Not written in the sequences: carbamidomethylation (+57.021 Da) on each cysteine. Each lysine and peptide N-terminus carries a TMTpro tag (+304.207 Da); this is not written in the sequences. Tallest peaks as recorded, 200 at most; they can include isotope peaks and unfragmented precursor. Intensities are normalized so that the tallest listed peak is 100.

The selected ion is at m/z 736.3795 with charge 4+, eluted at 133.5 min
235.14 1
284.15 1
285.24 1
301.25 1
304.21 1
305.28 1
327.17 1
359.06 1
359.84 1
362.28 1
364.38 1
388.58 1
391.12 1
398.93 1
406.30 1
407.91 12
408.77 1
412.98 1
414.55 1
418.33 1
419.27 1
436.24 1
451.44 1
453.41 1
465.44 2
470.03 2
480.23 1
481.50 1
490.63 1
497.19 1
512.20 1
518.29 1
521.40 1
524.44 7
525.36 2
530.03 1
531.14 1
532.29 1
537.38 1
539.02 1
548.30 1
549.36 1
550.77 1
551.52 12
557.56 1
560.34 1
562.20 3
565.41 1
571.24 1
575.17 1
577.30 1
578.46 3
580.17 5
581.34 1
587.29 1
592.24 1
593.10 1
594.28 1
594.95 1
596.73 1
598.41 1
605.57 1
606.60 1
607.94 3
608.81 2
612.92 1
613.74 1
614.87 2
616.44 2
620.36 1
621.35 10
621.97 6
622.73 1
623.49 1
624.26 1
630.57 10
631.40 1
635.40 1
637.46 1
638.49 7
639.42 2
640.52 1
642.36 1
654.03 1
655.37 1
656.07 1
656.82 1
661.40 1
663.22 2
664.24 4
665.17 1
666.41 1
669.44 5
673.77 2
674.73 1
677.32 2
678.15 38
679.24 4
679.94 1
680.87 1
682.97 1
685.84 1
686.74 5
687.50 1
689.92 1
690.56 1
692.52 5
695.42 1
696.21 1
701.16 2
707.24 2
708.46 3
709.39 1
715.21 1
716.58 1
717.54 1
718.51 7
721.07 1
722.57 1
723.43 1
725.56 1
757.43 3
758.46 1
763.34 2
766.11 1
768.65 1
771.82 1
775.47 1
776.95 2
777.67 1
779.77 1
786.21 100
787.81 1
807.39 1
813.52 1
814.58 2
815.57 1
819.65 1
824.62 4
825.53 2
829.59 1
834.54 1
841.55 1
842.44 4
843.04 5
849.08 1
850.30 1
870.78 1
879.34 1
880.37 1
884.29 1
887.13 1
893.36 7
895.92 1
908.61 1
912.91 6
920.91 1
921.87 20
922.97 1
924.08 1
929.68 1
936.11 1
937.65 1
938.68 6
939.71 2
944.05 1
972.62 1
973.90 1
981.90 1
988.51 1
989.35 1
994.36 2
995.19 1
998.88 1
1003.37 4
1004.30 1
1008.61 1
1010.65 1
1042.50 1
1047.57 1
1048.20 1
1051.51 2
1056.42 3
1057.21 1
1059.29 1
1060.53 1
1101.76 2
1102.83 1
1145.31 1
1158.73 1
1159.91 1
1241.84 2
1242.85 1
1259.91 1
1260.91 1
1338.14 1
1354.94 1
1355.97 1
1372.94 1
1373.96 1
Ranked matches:
1) GYIWNYGTLPQTWEDPHEK	0.99
Mods: only the fixed ones
Formula: C125[13C]14H198N28[15N]4O38
Calculated mass: 2941.4896 Da
Precursor mass error: -0.2 ppm
Source protein: Inorganic pyrophosphatase 2, mitochondrial (PPA2, Q9H2U2)
Residues: 137-155
Measured neutral mass: 2941.489 Da
Peak identities:
| m/z | ion |
|---|---|
| 407.91 | y4 2+ |
| 551.52 | b6 2+ |
| 614.87 | y13 3+ |
| 621.35 | b3-NH3 or b8-H2O 2+ |
| 630.57 | b8 2+ |
| 638.49 | b3 |
| 639.42 | b3 M+1 |
| 678.15 | b9-H2O 2+ |
| 707.24 | y15 3+ |
| 786.21 | y10 2+ |
| 814.58 | y4 |
| 815.57 | y4 M+1 |
| 824.62 | b4 |
| 825.53 | b4 M+1 |
| 842.44 | y11 2+ |
| 893.36 | y12 2+ |
| 921.87 | y13 2+ |
| 938.68 | b5 |
| 939.71 | b5 M+1 |
| 1003.37 | y14 2+ |
| 1101.76 | b6 |
| 1102.83 | b6 M+1 |
| 1241.84 | b8-H2O |
| 1242.85 | b8-H2O M+1 |

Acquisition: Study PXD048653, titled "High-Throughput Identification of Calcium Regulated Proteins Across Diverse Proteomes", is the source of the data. Sample from Homo sapiens. Conditions of this sample: strain: HEK293T; material: cell lysate, soluble fraction after heating; treatment: thermal gradient 42-62 °C (PISA). The digest was prepared with trypsin. Instrument used: Orbitrap Eclipse. Fragmentation used: CID. Expect fragment mass errors of up to 0.5 m/z.